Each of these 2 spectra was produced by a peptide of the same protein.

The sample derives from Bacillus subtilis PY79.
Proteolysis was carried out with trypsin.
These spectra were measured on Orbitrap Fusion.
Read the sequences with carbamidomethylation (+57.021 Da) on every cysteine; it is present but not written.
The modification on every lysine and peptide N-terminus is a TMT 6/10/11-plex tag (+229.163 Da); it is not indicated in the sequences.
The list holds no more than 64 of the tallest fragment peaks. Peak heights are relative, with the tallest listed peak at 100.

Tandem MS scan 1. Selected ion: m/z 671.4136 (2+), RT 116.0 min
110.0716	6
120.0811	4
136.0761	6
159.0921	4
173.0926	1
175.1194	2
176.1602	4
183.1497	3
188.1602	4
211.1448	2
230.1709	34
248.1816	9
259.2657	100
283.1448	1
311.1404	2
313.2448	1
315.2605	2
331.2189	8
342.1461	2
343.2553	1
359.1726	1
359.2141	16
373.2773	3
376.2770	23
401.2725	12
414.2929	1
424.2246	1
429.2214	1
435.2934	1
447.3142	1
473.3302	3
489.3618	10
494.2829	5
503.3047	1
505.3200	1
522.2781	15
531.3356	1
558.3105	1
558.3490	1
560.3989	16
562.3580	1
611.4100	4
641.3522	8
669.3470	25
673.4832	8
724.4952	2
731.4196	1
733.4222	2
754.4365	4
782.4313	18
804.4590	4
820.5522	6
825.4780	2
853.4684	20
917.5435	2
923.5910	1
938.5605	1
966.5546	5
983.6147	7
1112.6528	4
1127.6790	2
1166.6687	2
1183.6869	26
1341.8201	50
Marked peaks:
mz,ion
376.28,y(1)
489.36,y(2)
560.40,y(3)
673.48,y(4)
820.55,y(5)
983.61,y(6)
359.21,b(1)
522.28,b(2)
669.35,b(3)
782.43,b(4)
853.47,b(5)
966.55,b(6)
331.22,a(1)
494.28,a(2)
641.35,a(3)
754.44,a(4)
825.48,a(5)
938.56,a(6)
1341.82,parent
424.22,internal-YFI
120.08,imm(F)
136.08,imm(Y)
230.17,intact tag
Best candidate: EYFIAIK (prob. 99%)

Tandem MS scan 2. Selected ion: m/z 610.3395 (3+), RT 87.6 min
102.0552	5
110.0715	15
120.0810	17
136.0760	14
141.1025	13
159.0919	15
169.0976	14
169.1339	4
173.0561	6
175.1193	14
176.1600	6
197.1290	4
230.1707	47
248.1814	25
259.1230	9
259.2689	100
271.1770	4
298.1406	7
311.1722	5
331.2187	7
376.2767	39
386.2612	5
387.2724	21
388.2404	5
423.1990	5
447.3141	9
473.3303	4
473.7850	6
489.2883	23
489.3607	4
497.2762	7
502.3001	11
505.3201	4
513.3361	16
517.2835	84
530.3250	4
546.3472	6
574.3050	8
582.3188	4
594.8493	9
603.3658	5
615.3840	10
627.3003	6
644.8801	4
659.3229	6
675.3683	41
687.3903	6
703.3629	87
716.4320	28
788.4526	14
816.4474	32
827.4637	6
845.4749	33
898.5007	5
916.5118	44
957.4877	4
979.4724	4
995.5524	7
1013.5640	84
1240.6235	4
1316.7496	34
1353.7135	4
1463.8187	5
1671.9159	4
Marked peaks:
mz,ion
175.12,y(1)
387.27,y(3)
502.30,y(4)
615.38,y(5)
716.43,y(6)
845.47,y(7)
916.51,y(8)
1013.56,y(9)
331.22,b(1)
388.24,b(2)
517.28,b(3)
703.36,b(4)
816.45,b(5)
271.18,y(2)-NH3
827.46,y(7)-H2O
898.50,y(8)-H2O
995.55,y(9)-H2O
489.29,a(3)
675.37,a(4)
788.45,a(5)
141.10,internal-PA-CO
169.10,internal-PA
298.14,internal-PAE
627.30,internal-PAETLD
102.06,imm(E)
159.09,imm(W)
230.17,intact tag
Best candidate: TGEWLPAETLDVIR (prob. 99%)

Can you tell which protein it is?
Isocitrate dehydrogenase [NADP] (icd, P39126).

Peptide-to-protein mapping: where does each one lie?
TGEWLPAETLDVIR (71-84), EYFIAIK (85-91).

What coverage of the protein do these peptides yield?
Of the 423 residues in the protein, the peptides cover 21, or 5%.